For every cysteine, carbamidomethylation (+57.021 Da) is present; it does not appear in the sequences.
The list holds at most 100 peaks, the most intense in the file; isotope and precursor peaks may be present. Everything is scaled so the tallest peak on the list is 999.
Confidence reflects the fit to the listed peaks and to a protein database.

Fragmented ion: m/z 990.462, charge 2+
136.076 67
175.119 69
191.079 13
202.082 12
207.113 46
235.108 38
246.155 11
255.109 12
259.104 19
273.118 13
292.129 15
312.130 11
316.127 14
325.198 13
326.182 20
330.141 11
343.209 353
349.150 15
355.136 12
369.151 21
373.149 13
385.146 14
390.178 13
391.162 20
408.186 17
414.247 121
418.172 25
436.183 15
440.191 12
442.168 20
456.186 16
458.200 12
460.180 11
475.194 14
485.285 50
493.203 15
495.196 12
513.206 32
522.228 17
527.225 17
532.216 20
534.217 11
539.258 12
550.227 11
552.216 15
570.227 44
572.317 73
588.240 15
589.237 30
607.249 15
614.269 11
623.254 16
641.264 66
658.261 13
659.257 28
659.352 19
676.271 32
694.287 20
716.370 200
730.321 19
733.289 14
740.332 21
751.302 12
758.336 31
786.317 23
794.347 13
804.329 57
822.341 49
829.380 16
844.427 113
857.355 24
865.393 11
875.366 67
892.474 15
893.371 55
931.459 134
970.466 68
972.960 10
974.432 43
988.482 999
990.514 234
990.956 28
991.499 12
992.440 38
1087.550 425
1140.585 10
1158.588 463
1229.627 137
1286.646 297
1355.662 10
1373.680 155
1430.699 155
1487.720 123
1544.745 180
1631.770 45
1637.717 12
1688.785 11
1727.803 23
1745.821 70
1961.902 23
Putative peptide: YAGGSGGGSGAAVGSQGSSAAPAR - 99%
Calculated monoisotopic mass: 1978.9093 Da | Share of listed intensity explained: 84% | Protein: Murein DD-endopeptidase MepH (mepH, A0ABY3Z6I6) | Organism: Streptomyces rimosus
Peaks accounted for:
175.119,y1
246.155,y2
343.209,y3
414.247,y4
485.285,y5
572.317,y6
659.352,y7
716.370,y8
844.427,y9
931.459,y10
988.482,y11
1087.550,y12
1158.588,y13
1229.627,y14
1286.646,y15
1373.680,y16
1430.699,y17
1487.720,y18
1544.745,y19
1631.770,y20
1688.785,y21
1745.821,y22
235.108,b2
292.129,b3
349.150,b4
436.183,b5
493.203,b6
550.227,b7
607.249,b8
694.287,b9
751.302,b10
822.341,b11
893.371,b12
992.440,b13
1637.717,b21
325.198,y3-18
326.182,y3-17
970.466,y11-18
1140.585,y13-18
1355.662,y16-18
1727.803,y22-18
418.172,b5-18
475.194,b6-18
532.216,b7-18
589.237,b8-18
676.271,b9-18
733.289,b10-18
804.329,b11-18
875.366,b12-18
974.432,b13-18
207.113,a2
408.186,a5
522.228,a7
794.347,a11
202.082,internal GGS
255.109,internal GSQ-18
259.104,internal GGSG
273.118,internal GSQ
330.141,internal GSQG
136.076,Imm-Y

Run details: Organism(s): Streptomyces rimosus subsp. rimosus. Sample conditions: material: cells. Protein digestion was performed with trypsin. Mass spectrometer used: Q Exactive HF. These are deconvoluted peaks, so an ion of higher charge, the precursor included, can appear at its 1+ m/z.